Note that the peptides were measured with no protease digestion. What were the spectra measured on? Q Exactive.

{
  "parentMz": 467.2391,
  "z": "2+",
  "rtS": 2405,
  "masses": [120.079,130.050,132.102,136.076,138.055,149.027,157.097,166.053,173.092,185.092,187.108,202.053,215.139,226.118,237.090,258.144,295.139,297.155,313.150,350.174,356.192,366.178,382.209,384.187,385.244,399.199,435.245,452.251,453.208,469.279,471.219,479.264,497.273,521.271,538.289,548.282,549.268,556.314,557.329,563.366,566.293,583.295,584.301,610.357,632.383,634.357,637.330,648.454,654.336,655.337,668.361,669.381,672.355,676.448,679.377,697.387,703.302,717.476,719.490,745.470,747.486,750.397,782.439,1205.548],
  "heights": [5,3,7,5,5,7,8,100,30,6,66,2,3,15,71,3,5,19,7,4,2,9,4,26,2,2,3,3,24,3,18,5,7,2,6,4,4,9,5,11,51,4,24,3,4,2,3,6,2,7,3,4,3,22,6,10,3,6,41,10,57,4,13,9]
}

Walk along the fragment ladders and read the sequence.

The 2+ precursor at m/z 467.2391 corresponds to a neutral mass of 932.464 Da.

Series: y; read from: C-terminus; start: water plus a proton (19.018):
y1 166.053: +147.035 = M(+15.99)
y2 237.090: +71.037 = A
y3 350.174: +113.084 = L/I
Subtract the last y ion from the whole peptide (MH+): 583.30 = a gap of unknown composition

With a proton (1.007) as the starting point, the b ladder from the N-terminus reads:
b2 185.092: +184.085 = perhaps P + S (order unknown)
b3 313.150: +128.058 = Q
b4 384.187: +71.037 = A
b5 471.219: +87.032 = S
b6 584.301: +113.082 = L/I
b7 697.387: +113.086 = L/I
Interval from the last b ion to the full peptide (MH+ less H2O): 218.07 = perhaps A + M(+15.99), or M + S (order unknown)

That gives [184.085]QASLLAM[Oxidation]; these steps do not settle the rest. I and L are not distinguished.

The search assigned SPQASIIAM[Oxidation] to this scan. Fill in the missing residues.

SP weighs 184.085, for the gap of 184.085.
Peptide mass: 932.464 Da (calculated).

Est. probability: 99%
Peak labels: a2+ 157.097 | y1+ 166.053 | y2-CH4SO+ 173.092 | b2+ 185.092 | internal PQ 226.118 | y2+ 237.090 | b3-H2O+ 295.139 | internal PQA 297.155 | b3+ 313.150 | y3+ 350.174 | a4+ 356.192 | b4-H2O+ 366.178 | b4+ 384.187 | internal ASII 385.244 | b5-H2O+ 453.208 | b5+ 471.219 | internal PQASI 497.273 | y6-CH4SO+ 557.329 | b6-H2O+ 566.293 | b6+ 584.301 | internal PQASII 610.357 | b7-H2O+ 679.377 | b7+ 697.387 | y8-CH4SO+ 782.439